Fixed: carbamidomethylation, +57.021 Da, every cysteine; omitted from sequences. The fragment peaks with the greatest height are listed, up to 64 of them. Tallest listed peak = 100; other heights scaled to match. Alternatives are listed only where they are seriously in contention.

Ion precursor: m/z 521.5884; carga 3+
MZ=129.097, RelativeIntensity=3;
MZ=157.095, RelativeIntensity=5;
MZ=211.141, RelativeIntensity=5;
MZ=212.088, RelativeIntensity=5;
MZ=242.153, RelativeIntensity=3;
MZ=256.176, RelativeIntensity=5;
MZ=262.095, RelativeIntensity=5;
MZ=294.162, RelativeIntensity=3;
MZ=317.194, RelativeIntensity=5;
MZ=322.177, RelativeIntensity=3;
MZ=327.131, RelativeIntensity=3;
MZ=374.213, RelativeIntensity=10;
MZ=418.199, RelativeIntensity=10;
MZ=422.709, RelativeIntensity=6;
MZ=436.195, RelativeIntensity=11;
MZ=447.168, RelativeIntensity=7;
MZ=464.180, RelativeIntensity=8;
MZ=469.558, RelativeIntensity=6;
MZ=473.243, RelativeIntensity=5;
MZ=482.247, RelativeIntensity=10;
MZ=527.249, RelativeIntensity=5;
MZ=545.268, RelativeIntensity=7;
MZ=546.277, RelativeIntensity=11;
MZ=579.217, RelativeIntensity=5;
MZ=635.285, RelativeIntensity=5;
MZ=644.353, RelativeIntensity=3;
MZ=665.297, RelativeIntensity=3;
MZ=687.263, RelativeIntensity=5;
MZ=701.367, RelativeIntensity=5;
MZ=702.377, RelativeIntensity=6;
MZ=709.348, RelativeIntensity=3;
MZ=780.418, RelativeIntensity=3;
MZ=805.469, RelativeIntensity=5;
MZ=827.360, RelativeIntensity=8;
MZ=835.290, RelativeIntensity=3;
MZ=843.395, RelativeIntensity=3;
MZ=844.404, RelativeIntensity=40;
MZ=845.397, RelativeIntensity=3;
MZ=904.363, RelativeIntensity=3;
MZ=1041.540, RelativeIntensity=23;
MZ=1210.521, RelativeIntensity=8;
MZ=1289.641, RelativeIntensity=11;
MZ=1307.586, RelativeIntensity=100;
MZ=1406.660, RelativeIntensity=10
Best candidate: GVVPDNHPNCVGAAR - probable
Elemental formula: C64H103N23O21S
Theoretical neutral mass: 1561.7420 Da
Bond coverage: 6 of 14
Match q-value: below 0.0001
Protein: 2-hydroxyacyl-CoA lyase 1 (Hacl1, Q9QXE0)
Protein positions: 255-269
Taxon: Mus musculus
Observed mass: 1561.743 Da
Assignments: 1307.59 y12, 844.40 y8, 1406.66 y13, 374.21 y4, 1210.52 y11, 422.71 y8++, 469.56 y13+++, 317.19 y3, 157.10 b2, 327.13 internal PDN

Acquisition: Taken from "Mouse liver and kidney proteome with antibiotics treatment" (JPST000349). This one is from Mus musculus. The sample: material: liver. Proteins were cut into peptides with trypsin. MS instrument: TripleTOF 5600.